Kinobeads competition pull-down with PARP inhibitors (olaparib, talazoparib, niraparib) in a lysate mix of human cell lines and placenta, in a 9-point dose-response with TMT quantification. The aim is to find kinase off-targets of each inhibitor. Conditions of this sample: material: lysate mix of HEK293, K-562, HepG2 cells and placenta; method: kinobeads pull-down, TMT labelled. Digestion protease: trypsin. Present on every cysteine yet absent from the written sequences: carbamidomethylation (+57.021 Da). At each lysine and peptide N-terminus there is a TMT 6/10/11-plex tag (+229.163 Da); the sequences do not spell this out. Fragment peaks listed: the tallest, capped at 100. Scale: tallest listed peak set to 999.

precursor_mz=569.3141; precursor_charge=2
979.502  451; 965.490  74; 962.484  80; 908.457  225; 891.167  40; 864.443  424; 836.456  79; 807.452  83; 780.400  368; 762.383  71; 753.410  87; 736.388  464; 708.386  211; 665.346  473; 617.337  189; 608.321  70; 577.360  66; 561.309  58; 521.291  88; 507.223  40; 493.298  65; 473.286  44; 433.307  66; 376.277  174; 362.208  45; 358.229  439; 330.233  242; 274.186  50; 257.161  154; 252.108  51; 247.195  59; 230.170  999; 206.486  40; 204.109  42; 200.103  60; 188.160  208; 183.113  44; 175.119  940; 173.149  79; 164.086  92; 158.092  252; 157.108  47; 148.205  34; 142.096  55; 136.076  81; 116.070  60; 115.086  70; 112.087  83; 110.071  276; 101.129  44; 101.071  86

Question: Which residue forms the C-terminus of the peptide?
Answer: Arginine [R].

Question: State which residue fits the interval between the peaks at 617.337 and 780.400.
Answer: Between the peaks lies a gap of 163.063, matching tyrosine (Y), for which the residue mass is 163.063.

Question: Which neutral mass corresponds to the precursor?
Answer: 1136.614 Da, i.e. (m/z − 1.00728) × 2.

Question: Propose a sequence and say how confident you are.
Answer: QYSGAQVR (confidence 0.99)

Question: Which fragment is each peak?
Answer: 101.071: imm Q, 112.087: imm R-NH3, 136.076: imm Y, 157.108: y1-H2O, 158.092: y1-NH3, 175.119: y1, 200.103: internal AQ, 230.170: intact tag, 257.161: y2-NH3, 274.186: y2, 330.233: a1, 358.229: b1, 473.286: y4, 493.298: a2, 521.291: b2, 608.321: b3, 617.337: y6, 665.346: b4, 708.386: a5, 736.388: b5, 762.383: y7-H2O, 780.400: y7, 864.443: b6

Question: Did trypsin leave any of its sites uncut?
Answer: None.

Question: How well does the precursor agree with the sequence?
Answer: The computed m/z is 569.3143; the error is therefore -0.4 ppm.